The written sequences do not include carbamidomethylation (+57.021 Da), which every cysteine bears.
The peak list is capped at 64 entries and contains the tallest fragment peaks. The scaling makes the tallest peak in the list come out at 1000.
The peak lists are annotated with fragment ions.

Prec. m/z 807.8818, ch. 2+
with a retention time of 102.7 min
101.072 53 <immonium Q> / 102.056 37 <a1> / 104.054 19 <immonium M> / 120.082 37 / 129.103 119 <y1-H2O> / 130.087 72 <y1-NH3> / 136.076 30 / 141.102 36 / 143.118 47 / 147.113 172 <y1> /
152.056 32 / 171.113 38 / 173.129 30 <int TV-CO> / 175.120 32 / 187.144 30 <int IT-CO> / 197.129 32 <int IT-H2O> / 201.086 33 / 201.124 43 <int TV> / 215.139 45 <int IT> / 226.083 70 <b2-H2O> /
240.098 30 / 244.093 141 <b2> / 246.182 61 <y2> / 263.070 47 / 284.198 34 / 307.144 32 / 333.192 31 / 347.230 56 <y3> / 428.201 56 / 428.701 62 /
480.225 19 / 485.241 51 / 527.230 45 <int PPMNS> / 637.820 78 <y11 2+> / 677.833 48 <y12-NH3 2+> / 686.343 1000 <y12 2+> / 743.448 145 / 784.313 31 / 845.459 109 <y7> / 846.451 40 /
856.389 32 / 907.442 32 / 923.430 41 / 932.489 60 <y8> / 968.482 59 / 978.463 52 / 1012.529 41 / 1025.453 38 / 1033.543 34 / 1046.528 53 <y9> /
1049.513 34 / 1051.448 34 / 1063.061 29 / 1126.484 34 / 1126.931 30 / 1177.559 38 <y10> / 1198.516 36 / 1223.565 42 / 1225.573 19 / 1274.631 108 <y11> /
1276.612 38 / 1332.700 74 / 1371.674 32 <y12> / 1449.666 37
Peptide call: ENPPMNSPCQITVK
Estimated probability: 0.99
Other possibilities: n/a
PTMs: only the fixed ones; Elemental formula: C67H111N19O23S2; Calculated monoisotopic mass: 1613.7542 Da; Measured neutral mass: 1613.749 Da

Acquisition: Taxonomy: Homo sapiens. Fragmentation technique: HCD.